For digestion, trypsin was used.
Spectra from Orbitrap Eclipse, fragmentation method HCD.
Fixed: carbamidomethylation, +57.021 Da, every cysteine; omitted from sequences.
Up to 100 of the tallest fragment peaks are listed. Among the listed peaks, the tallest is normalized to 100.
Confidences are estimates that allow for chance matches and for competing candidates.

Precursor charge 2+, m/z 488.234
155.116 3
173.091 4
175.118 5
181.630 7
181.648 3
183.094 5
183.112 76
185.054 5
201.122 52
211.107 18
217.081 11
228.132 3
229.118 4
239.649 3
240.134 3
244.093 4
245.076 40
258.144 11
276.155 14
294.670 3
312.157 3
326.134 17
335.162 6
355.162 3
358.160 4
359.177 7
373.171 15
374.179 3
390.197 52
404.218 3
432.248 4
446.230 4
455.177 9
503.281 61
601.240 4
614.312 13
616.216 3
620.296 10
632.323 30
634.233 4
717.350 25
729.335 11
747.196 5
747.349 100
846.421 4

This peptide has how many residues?
The peptide has 8 residues.

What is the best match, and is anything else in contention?
EVDEINEK
Estimated confidence: firm
Lower-ranked matches: nothing close

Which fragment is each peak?
747.349 [y(6)], 503.281 [y(4)], 390.197 [y(3)], 201.122 [a(2)], 245.076 [internal DE], 632.323 [y(5)], 211.107 [b(2)-H2O], 326.134 [b(3)-H2O], 373.171 [y(3)-NH3], 276.155 [y(2)], 614.312 [y(5)-H2O], 729.335 [y(6)-H2O], 258.144 [y(2)-H2O], 217.081 [internal DE-CO], 455.177 [b(4)-H2O], 358.160 [internal DEI], 244.093 [internal NE], 846.421 [y(7)], 229.118 [b(2)], 374.179 [y(6)++], 228.132 [internal IN]